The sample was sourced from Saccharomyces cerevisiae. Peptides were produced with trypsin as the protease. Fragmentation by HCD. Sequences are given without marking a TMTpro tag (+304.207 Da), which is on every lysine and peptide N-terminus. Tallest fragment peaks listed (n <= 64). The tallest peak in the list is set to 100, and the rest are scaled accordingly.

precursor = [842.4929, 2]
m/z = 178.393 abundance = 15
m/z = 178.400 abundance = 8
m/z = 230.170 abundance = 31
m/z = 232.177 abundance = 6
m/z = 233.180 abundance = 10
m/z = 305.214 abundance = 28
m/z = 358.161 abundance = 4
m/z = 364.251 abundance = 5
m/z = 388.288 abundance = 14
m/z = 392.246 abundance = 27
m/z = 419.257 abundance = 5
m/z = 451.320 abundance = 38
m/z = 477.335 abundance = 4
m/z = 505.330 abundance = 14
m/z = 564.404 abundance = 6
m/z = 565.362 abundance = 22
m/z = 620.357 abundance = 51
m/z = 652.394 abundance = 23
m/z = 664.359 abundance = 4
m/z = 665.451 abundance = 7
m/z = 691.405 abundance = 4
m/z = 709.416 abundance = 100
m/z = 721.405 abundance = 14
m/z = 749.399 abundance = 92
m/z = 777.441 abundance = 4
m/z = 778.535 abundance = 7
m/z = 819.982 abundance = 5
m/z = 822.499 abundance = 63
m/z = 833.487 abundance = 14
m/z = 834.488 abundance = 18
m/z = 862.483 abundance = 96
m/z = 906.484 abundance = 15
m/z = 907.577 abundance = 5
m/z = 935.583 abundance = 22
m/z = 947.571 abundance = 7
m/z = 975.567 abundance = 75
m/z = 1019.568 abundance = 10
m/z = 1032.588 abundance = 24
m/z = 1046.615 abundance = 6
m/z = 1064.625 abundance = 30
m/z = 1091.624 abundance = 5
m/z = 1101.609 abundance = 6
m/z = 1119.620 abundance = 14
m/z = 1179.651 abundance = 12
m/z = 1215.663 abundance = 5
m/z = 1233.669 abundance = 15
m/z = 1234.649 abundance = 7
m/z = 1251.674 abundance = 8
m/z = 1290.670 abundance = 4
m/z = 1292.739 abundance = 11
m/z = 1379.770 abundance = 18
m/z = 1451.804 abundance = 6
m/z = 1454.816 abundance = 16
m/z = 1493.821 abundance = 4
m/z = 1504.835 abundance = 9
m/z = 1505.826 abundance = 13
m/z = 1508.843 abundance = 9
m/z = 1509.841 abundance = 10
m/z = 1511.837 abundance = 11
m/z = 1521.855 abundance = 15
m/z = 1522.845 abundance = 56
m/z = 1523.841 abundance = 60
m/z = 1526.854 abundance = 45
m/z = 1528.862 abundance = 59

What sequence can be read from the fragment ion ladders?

Neutral mass 1682.971 Da (precursor m/z 842.4929, 2+).

y ladder from the C-terminus, baseline water + proton = 19.018:
y1 451.320: +432.302 = K(+304.21)
y2 565.362: +114.042 = N
y3 652.394: +87.032 = S
y4 709.416: +57.022 = G
y5 822.499: +113.083 = L/I
y6 935.583: +113.084 = L/I
y7 1064.625: +129.042 = E
y8 1179.651: +115.026 = D
y9 1292.739: +113.088 = L/I
MH+ minus the last y ion: 391.24 = S with the terminal +304.21

Series: b; read from: N-terminus; start: a proton (1.007):
b1 392.246: +391.239 = S with the terminal +304.21
b2 505.330: +113.084 = L/I
b3 620.357: +115.027 = D
b4 749.399: +129.042 = E
b5 862.483: +113.084 = L/I
b6 975.567: +113.084 = L/I
b7 1032.588: +57.021 = G
b8 1119.620: +87.032 = S
b9 1233.669: +114.049 = N
Last b -> MH+ - H2O (whole peptide): 432.30 = K(+304.21)

Peptide match SLDEIIGSNK; calc. mass 1682.970 Da. These steps cannot tell L from I.

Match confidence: almost certain
Peak annotations: 305.214 cleaved tag, 358.161 internal LDE, 364.251 a1, 392.246 b1, 451.320 y1, 477.335 a2, 505.330 b2, 565.362 y2, 620.357 b3, 652.394 y3, 691.405 y4-H2O, 709.416 y4, 721.405 a4, 749.399 b4, 822.499 y5, 833.487 precursor-H2O^2+, 834.488 a5, 862.483 b5, 935.583 y6, 947.571 a6, 975.567 b6, 1032.588 b7, 1046.615 y7-H2O, 1064.625 y7, 1091.624 a8, 1101.609 b8-H2O, 1119.620 b8, 1179.651 y8, 1215.663 b9-H2O, 1233.669 b9, 1292.739 y9